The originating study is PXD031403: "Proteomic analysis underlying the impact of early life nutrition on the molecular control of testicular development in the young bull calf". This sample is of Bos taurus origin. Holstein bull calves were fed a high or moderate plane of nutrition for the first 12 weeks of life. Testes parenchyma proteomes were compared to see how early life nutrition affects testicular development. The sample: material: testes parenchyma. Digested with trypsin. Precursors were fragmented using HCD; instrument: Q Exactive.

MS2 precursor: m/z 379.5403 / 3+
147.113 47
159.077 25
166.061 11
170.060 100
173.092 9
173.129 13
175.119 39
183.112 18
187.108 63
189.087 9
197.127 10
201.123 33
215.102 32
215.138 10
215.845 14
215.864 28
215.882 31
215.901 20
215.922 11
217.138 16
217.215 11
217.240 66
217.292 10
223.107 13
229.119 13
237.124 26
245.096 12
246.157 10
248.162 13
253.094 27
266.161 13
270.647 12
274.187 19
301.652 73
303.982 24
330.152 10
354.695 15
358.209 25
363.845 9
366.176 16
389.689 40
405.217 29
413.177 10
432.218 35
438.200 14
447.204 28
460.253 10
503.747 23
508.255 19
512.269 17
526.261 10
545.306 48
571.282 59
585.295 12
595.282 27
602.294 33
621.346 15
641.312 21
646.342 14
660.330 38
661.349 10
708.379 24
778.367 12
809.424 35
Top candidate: LDVTSSHIHK
ID confidence: almost certain, 99%
Modifications: none
Chemical formula: C49H81N15O16
Matched intensity: 18%
Backbone bonds with an ion: 6 of 9
Order taken from the database: S6-H9
Assignments: {"y1": 147.113, "y5": 621.346, "y6": 708.379, "y6 2+": 354.695, "y7": 809.424, "y7 2+": 405.217, "y9 2+": 512.269, "b2": 229.119, "y2-H2O": 266.161, "y9-NH3 2+": 503.747, "b6-H2O": 585.295, "a2": 201.123}